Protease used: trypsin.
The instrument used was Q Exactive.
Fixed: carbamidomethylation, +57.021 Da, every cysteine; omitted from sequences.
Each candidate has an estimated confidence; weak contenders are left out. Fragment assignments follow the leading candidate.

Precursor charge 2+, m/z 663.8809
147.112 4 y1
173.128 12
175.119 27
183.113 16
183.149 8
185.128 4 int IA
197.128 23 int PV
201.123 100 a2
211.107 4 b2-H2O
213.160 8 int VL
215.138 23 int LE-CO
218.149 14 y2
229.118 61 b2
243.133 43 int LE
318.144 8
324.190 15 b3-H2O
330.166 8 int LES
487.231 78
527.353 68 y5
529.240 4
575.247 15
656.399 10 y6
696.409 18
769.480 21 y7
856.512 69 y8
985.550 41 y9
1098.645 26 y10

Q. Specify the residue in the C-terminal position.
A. That is lysine (K).

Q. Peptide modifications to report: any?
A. No.

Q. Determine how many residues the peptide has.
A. 12 residues.

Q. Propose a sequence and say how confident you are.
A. EVLESLEPVIAK 99%

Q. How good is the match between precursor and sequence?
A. From the calculated m/z, 663.8794, an error of +2.3 ppm follows.